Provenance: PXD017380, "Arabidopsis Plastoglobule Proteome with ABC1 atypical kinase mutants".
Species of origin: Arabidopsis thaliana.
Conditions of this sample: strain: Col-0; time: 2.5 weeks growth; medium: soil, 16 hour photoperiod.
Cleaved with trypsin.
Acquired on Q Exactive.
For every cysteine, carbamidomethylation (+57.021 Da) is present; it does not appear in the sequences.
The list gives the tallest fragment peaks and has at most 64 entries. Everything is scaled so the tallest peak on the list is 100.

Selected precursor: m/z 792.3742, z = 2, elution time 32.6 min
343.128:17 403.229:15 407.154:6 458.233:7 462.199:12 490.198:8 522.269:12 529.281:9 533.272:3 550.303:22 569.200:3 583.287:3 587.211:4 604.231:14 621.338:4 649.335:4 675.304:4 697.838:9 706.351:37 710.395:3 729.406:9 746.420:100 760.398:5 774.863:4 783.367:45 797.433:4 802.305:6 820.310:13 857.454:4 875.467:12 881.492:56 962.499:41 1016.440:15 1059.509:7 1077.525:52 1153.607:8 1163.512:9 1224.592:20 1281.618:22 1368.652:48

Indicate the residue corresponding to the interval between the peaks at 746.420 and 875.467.
The distance between the peaks is 129.047, which fits the residue mass of glutamate (E), 129.043.

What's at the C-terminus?
Lysine, i.e. K.

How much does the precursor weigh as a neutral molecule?
Neutral mass: 1582.734 Da; formula: (m/z − 1.00728) × 2.

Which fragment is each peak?
343.128 b4-NH3
403.229 y4
490.198 b5-NH3
529.281 int PVFNA
533.272 y5-NH3
550.303 y5
746.420 y7
783.367 precursor-H2O^2+
820.310 b8-H2O
857.454 y8-H2O
875.467 y8
962.499 y9
1016.440 b10-H2O
1059.509 y10-H2O
1077.525 y10
1163.512 b11-H2O
1224.592 y11
1281.618 y12
1368.652 y13

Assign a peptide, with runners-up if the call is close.
QSSGFDSEPVFNAAK
Estimated confidence: 0.99

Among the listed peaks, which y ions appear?
y4, y5, y7, y8, y9, y10, y11, y12 and y13.

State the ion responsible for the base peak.
m/z 746.420 is labelled y7, which refers to the last 7 residues (PVFNAAK), charge 1+.